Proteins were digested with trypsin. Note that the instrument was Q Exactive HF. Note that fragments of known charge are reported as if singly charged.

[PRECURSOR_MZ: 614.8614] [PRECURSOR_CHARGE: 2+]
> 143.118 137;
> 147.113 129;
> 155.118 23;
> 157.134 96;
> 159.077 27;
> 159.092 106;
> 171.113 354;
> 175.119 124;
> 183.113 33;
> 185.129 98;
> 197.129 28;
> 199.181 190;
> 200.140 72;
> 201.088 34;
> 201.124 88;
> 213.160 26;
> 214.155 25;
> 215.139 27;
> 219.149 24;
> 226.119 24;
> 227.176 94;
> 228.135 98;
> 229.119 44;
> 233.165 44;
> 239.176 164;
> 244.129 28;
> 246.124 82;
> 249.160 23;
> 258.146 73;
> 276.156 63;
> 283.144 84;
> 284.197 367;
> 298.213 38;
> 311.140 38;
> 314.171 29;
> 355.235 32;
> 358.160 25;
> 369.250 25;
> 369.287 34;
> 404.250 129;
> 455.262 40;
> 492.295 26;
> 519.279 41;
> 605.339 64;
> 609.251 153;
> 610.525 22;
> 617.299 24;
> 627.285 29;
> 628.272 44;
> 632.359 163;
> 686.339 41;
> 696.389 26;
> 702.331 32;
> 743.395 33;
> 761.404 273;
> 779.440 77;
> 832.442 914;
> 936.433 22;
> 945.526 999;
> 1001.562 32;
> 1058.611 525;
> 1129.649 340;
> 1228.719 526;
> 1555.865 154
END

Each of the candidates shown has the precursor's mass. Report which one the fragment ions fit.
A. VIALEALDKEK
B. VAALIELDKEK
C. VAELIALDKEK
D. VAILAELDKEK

Result: D, VAILAELDKEK. Matching the b and y ions to the spectrum gives 10 for A, 10 for B, 8 for C and 12 for D.

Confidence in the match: 0.99
Matched peaks:
  143.12 a2+
  147.11 y1+
  157.13 internal-AI-CO
  171.11 b2+
  185.13 internal-AI
  199.18 internal-IL-CO
  201.09 internal-AE
  201.12 internal-LD-CO
  227.18 internal-IL
  229.12 internal-LD
  244.13 internal-DK
  258.15 y2-H2O+
  276.16 y2+
  284.20 b3+
  298.21 internal-AIL
  314.17 internal-LAE
  358.16 internal-ELD
  369.25 internal-AILA
  404.25 y3+
  519.28 y4+
  632.36 y5+
  743.40 y6-H2O+
  761.40 y6+
  832.44 y7+
  945.53 y8+
  1058.61 y9+
  1129.65 y10+
  1228.72 precursor+